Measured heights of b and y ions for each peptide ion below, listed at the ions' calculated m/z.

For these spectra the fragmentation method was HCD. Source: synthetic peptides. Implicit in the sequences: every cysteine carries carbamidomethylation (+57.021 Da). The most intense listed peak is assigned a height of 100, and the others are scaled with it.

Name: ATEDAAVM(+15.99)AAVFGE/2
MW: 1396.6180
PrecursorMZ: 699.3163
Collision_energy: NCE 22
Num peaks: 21
148.06 38 y1
173.09 4 b2
205.08 65 y2
302.13 2 b3
352.15 100 y3
417.16 6 b4
451.22 20 y4
488.20 7 b5
522.26 8 y5
559.24 17 b6
593.29 15 y6
658.30 22 b7
740.33 35 y7
805.34 13 b8
839.40 16 y8
876.38 13 b9
910.43 5 y9
947.41 40 b10
1046.48 59 b11
1193.55 14 b12
1250.57 5 b13

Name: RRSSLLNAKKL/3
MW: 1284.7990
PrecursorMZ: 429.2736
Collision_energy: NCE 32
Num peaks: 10
132.10 18 y1
260.20 16 y2
357.22 2 b6^2
400.24 2 b3
414.25 22 b7^2
449.76 12 b8^2
513.81 100 b9^2
577.86 9 b10^2
600.36 3 b5
898.52 3 b8

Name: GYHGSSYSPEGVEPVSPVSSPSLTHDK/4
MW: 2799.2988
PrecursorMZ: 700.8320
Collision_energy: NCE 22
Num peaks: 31
147.11 1 y1
358.15 2 b3
399.21 3 y7^2
420.17 3 b8^2
468.70 3 b9^2
484.26 14 y14^3
502.20 2 b5
527.27 4 y15^3
533.22 6 b10^2
561.73 13 b11^2
584.30 11 y11^2
589.24 3 b6
611.26 17 b12^2
627.82 12 y12^2
654.67 36 y19^3
675.78 23 b13^2
677.35 3 y13^2
683.68 4 y20^3
700.36 100 y6
725.88 86 y14^2
752.30 6 b7
790.40 20 y15^2
797.42 6 y7
839.33 22 b8
839.94 4 y16^2
868.45 14 y17^2
971.48 3 y9
981.49 5 y19^2
1065.43 4 b10
1122.45 5 b11
1221.52 4 b12

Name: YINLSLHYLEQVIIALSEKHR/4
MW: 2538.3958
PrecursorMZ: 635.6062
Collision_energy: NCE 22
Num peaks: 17
277.15 17 b2
391.20 4 b3
477.28 2 y8^2
504.28 2 b4
533.82 2 y9^2
647.39 2 y11^2
650.37 3 y16^3
679.38 9 y17^3
687.86 1 b11^2
711.91 4 y12^2
717.08 6 y18^3
737.39 1 b12^2
755.09 100 y19^3
768.45 2 y13^2
792.78 10 y20^3
849.98 2 y14^2
850.47 2 b14^2